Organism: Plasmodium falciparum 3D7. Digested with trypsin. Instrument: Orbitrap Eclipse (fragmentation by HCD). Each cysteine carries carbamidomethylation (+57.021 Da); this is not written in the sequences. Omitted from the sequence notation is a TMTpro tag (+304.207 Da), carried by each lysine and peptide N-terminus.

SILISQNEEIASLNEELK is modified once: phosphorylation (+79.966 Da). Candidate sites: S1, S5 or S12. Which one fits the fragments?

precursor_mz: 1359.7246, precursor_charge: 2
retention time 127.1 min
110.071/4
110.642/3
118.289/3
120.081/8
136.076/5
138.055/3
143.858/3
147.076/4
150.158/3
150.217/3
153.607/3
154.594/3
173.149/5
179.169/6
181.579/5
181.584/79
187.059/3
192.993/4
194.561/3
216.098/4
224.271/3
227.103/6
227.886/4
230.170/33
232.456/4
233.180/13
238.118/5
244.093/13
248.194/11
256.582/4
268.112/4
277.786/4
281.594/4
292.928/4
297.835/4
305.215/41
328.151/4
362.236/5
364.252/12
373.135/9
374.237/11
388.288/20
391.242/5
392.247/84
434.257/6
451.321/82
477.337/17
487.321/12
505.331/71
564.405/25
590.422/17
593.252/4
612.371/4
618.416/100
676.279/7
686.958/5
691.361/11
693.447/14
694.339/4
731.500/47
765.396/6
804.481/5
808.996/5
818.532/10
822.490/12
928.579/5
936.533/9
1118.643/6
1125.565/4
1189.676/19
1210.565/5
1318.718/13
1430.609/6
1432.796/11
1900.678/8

The modified site is S12, giving SILISQNEEIAS[Phospho]LNEELK. Agreement with y10(2+) at 765.396, b5 at 818.532 and b9 at 1318.718 is found for S12 but not for S5. The modification must be on S12, not on S1, to fit b1 at 392.247, b2 at 505.331 and b3 at 618.416.

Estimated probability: 99%
Assigned peaks:
216.098 int SQ
244.093 int NE
305.215 cleaved tag
364.252 a1
373.135 int NEE
392.247 b1
451.321 y1
477.337 a2
487.321 b2-H2O
505.331 b2
564.405 y2
590.422 a3
618.416 b3
693.447 y3
731.500 b4
765.396 y10(2+)
804.481 y4-H2O
818.532 b5
822.490 y4
928.579 b6-H2O
936.533 y5
1118.643 y7-H3PO4
1189.676 b8
1318.718 b9